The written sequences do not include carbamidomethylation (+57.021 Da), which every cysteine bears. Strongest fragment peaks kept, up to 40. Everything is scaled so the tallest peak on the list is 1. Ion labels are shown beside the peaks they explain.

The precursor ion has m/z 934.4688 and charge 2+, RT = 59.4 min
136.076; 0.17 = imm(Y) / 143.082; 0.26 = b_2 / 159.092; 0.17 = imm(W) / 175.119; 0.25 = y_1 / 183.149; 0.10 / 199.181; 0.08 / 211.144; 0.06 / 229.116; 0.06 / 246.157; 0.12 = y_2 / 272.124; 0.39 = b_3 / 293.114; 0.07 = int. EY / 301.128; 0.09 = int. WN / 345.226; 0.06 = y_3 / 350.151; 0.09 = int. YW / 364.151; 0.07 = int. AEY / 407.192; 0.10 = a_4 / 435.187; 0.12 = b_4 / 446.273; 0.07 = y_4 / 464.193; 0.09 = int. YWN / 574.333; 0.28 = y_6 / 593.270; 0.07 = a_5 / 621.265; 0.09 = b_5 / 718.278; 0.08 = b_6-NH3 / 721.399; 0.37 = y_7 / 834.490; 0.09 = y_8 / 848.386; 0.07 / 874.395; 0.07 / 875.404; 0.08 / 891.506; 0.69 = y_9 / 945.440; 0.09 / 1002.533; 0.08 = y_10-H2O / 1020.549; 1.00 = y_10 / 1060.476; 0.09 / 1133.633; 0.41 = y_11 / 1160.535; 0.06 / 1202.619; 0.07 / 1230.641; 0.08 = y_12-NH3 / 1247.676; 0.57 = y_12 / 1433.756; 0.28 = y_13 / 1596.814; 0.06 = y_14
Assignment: AAEYWNIEGLFGATVAR
Reliability: 0.99
Mods: none
Chemical formula: C86H126N22O25
Precursor mass error: -1.8 ppm
Share of listed intensity explained: 88%
Backbone bonds with an ion: 14 of 16
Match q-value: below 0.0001
Protein: DNA topoisomerase 1 (topA, Q0RBI4)
Position in protein: 242-258
Species: Frankia alni

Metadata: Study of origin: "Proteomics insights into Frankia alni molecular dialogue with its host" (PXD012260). The sample was obtained from Frankia alni ACN14a. The digest was prepared with trypsin. Instrument = Q Exactive.